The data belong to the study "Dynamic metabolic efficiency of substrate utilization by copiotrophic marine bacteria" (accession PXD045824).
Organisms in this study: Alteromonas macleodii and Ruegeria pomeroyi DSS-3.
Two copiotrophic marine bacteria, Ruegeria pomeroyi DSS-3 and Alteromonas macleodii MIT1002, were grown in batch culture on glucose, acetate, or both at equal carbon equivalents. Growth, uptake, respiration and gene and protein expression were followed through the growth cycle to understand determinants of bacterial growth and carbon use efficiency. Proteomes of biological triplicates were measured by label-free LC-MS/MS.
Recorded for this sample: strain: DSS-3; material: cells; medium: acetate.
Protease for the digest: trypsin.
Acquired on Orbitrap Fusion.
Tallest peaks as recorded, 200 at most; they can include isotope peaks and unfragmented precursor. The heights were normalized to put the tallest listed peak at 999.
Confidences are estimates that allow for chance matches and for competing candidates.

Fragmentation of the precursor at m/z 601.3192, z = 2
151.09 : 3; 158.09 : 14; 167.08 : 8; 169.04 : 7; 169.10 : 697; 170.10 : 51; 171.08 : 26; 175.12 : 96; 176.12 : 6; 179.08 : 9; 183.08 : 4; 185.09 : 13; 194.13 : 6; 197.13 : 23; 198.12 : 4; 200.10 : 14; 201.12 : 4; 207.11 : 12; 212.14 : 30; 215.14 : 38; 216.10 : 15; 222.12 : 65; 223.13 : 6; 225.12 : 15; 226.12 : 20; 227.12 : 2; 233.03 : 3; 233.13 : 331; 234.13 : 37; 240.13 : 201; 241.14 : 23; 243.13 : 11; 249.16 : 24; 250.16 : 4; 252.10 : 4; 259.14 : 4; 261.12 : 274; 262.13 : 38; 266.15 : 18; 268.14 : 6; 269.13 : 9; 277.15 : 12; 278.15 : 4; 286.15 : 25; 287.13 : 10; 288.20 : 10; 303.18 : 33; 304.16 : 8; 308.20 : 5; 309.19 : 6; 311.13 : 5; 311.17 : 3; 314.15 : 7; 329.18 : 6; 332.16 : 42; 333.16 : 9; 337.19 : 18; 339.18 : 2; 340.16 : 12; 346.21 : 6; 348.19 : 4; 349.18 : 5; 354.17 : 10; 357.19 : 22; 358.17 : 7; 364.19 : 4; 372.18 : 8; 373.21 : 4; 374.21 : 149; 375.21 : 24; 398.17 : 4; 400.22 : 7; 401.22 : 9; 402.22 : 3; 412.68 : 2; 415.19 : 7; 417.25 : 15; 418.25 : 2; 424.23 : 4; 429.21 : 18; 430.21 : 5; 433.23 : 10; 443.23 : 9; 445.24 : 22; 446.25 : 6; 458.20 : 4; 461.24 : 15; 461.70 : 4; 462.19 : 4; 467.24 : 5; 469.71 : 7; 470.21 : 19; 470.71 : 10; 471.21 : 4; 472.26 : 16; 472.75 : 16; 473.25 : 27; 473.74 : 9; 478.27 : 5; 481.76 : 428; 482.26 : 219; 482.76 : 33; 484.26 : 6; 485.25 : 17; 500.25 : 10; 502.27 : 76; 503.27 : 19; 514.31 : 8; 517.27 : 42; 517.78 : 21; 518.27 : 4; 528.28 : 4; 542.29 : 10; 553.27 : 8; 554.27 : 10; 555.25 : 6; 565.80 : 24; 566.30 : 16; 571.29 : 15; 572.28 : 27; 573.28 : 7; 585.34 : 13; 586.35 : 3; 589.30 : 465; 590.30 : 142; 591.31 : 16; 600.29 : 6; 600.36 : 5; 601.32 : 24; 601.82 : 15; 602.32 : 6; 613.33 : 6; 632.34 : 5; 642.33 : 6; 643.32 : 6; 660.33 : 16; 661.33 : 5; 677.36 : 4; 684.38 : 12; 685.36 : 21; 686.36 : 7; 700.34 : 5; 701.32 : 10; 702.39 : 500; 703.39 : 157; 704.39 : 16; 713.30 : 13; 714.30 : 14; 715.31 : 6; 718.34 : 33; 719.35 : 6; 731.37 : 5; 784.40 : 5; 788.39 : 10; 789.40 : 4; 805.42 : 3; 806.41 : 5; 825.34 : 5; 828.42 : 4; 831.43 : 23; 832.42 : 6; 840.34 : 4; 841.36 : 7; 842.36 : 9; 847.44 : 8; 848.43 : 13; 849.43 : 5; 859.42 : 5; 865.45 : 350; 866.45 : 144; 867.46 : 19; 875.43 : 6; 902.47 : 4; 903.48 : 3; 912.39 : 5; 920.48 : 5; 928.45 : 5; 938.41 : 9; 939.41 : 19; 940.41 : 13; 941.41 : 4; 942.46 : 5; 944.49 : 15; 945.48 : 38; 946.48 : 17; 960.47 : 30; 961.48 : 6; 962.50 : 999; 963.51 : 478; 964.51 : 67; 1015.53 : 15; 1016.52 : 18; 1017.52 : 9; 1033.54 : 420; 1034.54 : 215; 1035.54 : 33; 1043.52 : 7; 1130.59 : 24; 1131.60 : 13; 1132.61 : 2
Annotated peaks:
* 962.50 = y8
* 169.10 = b2
* 702.39 = y6
* 963.51 = y8+i
* 589.30 = y5
* 481.76 = y8²⁺
* 1033.54 = y9
* 865.45 = y7
* 233.13 = int(PY-CO)
* 261.12 = int(PY)
* 482.26 = y8²⁺+i
* 1034.54 = y9+i
* 240.13 = b3
* 703.39 = y6+i
* 374.21 = y3
* 866.45 = y7+i
* 590.30 = y5+i
* 175.12 = y1
* 502.27 = y4
* 964.51 = y8+2i
* 222.12 = b3-H2O
* 170.10 = b2+i
* 332.16 = int(APY)
* 517.27 = y9²⁺
* 945.48 = y8-NH3
* 262.13 = int(PY)+i
* 234.13 = int(PY-CO)+i
* 482.76 = y8²⁺+2i
* 303.18 = y2
* 1035.54 = y9+2i
* 212.14 = a3
* 572.28 = y5-NH3
* 286.15 = y2-NH3
* 375.21 = y3+i
* 249.16 = int(YL-CO)
* 601.32 = precursor²⁺
* 565.80 = y10²⁺
* 1130.59 = y10
* 241.14 = b3+i
* 357.19 = y3-NH3
* 445.24 = int(APYL)
* 517.78 = y9²⁺+i
* 685.36 = y6-NH3
* 503.27 = y4+i
* 867.46 = y7+2i
* 429.21 = int(PAPY)
* 1016.52 = y9-NH3
* 337.19 = b4
* 266.15 = int(PAP)
* 946.48 = y8-NH3+i
* 485.25 = y4-NH3
* 472.26 = a5
* 566.30 = y10²⁺+i
* 660.33 = int(PYLSQA)
* 472.75 = y8-H2O²⁺
* 591.31 = y5+2i
* 704.39 = y6+2i
* 1015.53 = y9-H2O
* 944.49 = y8-H2O
* 571.29 = y5-H2O
* 216.10 = int(SQ)
* 601.82 = precursor²⁺+i
* 158.09 = y1-NH3
* 200.10 = int(QA)
* 848.43 = y7-NH3
* 1131.60 = y10+i
* 585.34 = a6
* 277.15 = int(YL)
* 684.38 = y6-H2O
* 500.25 = b5
* 287.13 = int(SQA)
* 433.23 = y7²⁺
* 542.29 = int(PAPYL)
* 1017.52 = y9-NH3+i
* 269.13 = int(SQA-H2O)
* 333.16 = int(APY)+i
* 847.44 = y7-H2O
* 400.22 = int(LSQA)
* 415.19 = int(SQAQ)
* 573.28 = y5-NH3+i
* 484.26 = y4-H2O
* 613.33 = b6
* 602.32 = precursor²⁺+2i
* 309.19 = a4
* 176.12 = y1+i
* 223.13 = b3-H2O+i
* 446.25 = int(APYL)+i
* 329.18 = int(LSQ)
* 430.21 = int(PAPY)+i
* 849.43 = y7-NH3+i
* 201.12 = int(LS)
* 364.19 = int(YLS)
* 424.23 = y7-H2O²⁺
* 518.27 = y9²⁺+2i
* 828.42 = b8
* 250.16 = int(YL-CO)+i
* 151.09 = b2-H2O
* 586.35 = a6+i
* 311.17 = int(LSQ-H2O)
* 1132.61 = y10+2i
Candidate: APAPYLSQAQR
Probability: 99%
Could also be: none found
Modifications: none | Chemical formula: C53H84N16O16 | Monoisotopic mass: 1200.6251 Da | Mass error: -1.1 ppm | Matched intensity: 90% | Backbone bonds with an ion: 10 of 10 | Organism: Ruegeria pomeroyi | Observed mass: 1200.624 Da | Order taken from the database: none
Probably co-isolated: EMPQC[Carbamidomethyl]GFSSR, 2+, precursor 599.75. Ions: y3 349.18, y5 553.27, y6 713.30, y7 841.36, y8 938.41